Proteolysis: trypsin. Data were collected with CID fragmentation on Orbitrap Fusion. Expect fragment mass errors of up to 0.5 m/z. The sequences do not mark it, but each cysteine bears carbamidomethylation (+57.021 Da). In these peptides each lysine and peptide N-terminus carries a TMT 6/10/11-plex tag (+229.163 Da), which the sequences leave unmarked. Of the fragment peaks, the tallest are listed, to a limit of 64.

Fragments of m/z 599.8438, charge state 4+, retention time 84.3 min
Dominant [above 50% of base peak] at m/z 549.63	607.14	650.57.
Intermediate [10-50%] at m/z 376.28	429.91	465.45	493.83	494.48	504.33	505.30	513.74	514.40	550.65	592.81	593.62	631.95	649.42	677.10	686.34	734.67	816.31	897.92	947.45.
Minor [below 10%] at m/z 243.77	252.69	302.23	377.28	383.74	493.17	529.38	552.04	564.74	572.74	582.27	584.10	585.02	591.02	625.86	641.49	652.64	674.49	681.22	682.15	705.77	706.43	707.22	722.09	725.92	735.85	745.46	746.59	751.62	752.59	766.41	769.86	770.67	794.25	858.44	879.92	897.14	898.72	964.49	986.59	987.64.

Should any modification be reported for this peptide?
Nope.

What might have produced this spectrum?
SIVSELAGLLSAMEYVQK - near certain, 99%

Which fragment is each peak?
376.28 (y1+), 504.33 (y2+), 252.69 (y2++), 302.23 (y3++), 766.41 (y4+), 383.74 (y4++), 513.74 (y6++), 592.81 (y8++), 649.42 (y9++), 734.67 (y11++), 769.86 (y12++), 529.38 (b3+), 745.46 (b5+), 858.44 (b6+), 429.91 (b6++), 465.45 (b7++), 986.59 (b8+), 493.83 (b8++), 607.14 (b10++), 650.57 (b11++), 686.34 (b12++), 751.62 (b13++), 816.31 (b14++), 897.92 (b15++), 947.45 (b16++), 677.10 (b12-H2O++), 377.28 (y1+ 13C), 505.30 (y2+ 13C), 746.59 (b5+ 13C), 987.64 (b8+ 13C)

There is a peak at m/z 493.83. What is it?
Identity of m/z 493.83: b8++ - the first 8 residues (SIVSELAG), charge 2+.